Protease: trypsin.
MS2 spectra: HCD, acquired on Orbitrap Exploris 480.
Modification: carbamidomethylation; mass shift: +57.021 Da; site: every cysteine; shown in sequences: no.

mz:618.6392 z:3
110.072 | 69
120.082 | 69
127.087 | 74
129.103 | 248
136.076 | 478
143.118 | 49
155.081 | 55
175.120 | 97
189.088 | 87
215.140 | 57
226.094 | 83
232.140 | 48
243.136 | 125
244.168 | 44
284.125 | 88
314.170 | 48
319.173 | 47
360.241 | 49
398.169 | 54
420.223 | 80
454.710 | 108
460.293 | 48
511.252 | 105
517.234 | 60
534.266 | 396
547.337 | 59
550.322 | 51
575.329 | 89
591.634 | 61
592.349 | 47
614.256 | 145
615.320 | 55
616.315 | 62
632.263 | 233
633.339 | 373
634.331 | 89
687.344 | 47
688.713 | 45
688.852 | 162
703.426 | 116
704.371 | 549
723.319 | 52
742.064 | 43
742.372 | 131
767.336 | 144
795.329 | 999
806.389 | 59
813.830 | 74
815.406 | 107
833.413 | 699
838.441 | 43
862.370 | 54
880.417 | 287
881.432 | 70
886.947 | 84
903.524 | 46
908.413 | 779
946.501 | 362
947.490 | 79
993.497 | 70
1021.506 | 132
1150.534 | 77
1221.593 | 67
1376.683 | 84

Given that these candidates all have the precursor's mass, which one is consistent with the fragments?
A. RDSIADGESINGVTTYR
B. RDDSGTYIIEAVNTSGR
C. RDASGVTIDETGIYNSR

Result: B, RDDSGTYIIEAVNTSGR. Matched b and y ions per candidate: 1 for A, 18 for B and 2 for C.

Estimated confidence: very strong
Peak identities: 136.076: immonium Y, 175.120: y1, 189.088: int TS, 215.140: int IE-28, 232.140: y2, 243.136: int IE, 314.170: int IEA, 319.173: y3, 398.169: b7^2, 420.223: y4, 454.710: b8^2, 511.252: b9^2, 517.234: y5-17, 534.266: y5, 614.256: b6-18, 615.320: y6-18, 616.315: y6-17, 632.263: b6, 633.339: y6, 687.344: y7-17, 704.371: y7, 767.336: a7, 795.329: b7, 815.406: y8-18, 833.413: y8, 880.417: a8, 908.413: b8, 946.501: y9, 993.497: a9, 1021.506: b9, 1150.534: b10, 1221.593: b11
Likely also present: RYAALKPGELPSCESLKDTIAR, 4+, precursor 619.58. Ions: 460.293: y4, 575.329: b5, 703.426: b6, 903.524: y8, 1376.683: y12